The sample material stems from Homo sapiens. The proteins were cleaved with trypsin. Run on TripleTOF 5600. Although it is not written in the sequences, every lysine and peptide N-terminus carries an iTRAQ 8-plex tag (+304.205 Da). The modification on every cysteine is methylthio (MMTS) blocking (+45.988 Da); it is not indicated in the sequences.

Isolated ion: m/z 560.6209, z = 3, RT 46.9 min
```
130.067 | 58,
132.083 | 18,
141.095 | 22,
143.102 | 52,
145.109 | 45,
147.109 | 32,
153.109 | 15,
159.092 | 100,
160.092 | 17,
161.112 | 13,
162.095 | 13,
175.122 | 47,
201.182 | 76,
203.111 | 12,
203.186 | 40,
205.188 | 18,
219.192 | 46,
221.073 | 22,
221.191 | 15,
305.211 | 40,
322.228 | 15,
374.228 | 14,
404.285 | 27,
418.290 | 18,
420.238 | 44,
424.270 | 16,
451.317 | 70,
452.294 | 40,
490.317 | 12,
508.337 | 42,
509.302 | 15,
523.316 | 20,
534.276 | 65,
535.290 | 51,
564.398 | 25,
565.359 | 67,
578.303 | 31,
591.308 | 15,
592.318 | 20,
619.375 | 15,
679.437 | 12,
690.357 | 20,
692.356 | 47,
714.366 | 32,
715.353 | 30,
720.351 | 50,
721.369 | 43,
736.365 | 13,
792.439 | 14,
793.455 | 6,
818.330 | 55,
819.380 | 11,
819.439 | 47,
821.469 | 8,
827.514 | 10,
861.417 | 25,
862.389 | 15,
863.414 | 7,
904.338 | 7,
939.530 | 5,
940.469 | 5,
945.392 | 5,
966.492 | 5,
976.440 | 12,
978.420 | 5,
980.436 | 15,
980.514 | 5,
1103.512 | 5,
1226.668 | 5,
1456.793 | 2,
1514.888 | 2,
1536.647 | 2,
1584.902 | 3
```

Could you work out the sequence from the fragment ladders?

The precursor ion (m/z 560.6209, charge 3+) has a neutral mass of 1678.841 Da.

y series, read from the C-terminus, beginning at water plus a proton (19.018):
y1 451.317: +432.299 = K(+304.21)
y2 508.337: +57.020 = G
y3 565.359: +57.022 = G
y4 714.366: +149.007 = C(+45.99)
y5 861.417: +147.051 = F
Step from the final y ion to the whole peptide (MH+): 818.43 = a gap, left open

Starting from a proton (1.007), the b series reads from the N-terminus:
b1 420.238: +419.231 = D with the terminal +304.21
b2 534.276: +114.038 = N
b3 720.351: +186.075 = W
b4 819.439: +99.088 = V
b5 966.492: +147.053 = F

Calculated mass 1678.842 Da; matched peptide DNWVFCGGK.

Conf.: near certain, 99%
Peak annotations:
- 159.092: immonium W
- 305.211: cleaved tag
- 420.238: b1
- 451.317: y1
- 508.337: y2
- 534.276: b2
- 565.359: y3
- 692.356: a3
- 714.366: y4
- 720.351: b3
- 819.439: b4
- 861.417: y5
- 966.492: b5